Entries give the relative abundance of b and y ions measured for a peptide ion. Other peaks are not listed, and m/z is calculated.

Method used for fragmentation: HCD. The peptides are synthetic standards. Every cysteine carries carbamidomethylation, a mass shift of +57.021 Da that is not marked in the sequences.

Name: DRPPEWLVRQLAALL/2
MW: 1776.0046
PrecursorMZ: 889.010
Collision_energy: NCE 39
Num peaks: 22
132.102 12 y1
245.186 21 y2
272.135 100 b2
447.727 15 b7 2+
497.261 9 b8 2+
575.312 21 b9 2+
595.283 29 b5
639.341 9 b10 2+
731.402 6 b12 2+
753.446 15 y13 2+
766.920 9 b13 2+
781.363 24 b6
784.504 9 y7
831.496 47 y14 2+
883.572 12 y8
894.447 41 b7
993.515 18 b8
996.656 12 y9
1182.736 29 y10
1311.778 9 y11
1408.831 38 y12
1505.884 79 y13

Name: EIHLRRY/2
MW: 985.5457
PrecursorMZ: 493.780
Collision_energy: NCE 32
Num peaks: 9
338.182 2 y2
372.717 4 y5 2+
380.193 5 b3
403.243 15 b6 2+
429.259 15 y6 2+
493.277 2 b4
494.283 100 y3
607.367 2 y4
649.378 3 b5

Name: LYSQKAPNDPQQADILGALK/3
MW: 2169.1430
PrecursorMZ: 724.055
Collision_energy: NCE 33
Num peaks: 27
147.113 29 y1
260.197 37 y2
277.155 65 b2
331.234 20 y3
364.187 11 b3
388.255 69 y4
492.245 6 b4
501.340 47 y5
557.780 4 b10 2+
577.332 59 y11 2+
614.424 43 y6
620.340 16 b5
691.377 54 b6
729.451 54 y7
740.394 22 y14 2+
775.912 6 y15 2+
800.488 100 y8
839.960 12 y16 2+
902.473 12 b8
928.546 89 y9
947.505 29 y18 2+
1017.500 42 b9
1056.605 19 y10
1153.658 85 y11
1268.684 5 y12
1479.780 38 y14
1550.817 10 y15

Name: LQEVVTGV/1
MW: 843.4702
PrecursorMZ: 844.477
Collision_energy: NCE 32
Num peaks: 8
175.108 2 y2
242.150 75 b2
276.155 12 y3
371.193 100 b3
375.224 3 y4
470.261 40 b4
569.329 4 b5
670.377 2 b6

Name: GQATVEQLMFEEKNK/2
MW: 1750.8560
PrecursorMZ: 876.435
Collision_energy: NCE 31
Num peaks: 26
147.113 11 y1
186.087 90 b2
257.124 46 b3
261.156 40 y2
358.172 32 b4
389.251 32 y3
457.241 14 b5
518.293 36 y4
583.797 3 y9 2+
586.283 8 b6
647.336 39 y5
648.319 16 y10 2+
697.853 12 y11 2+
714.342 2 b7
748.377 27 y12 2+
783.895 34 y13 2+
794.404 64 y6
827.426 9 b8
925.445 75 y7
958.466 3 b9
1038.529 55 y8
1166.587 46 y9
1295.630 100 y10
1394.698 33 y11
1495.746 20 y12
1566.783 16 y13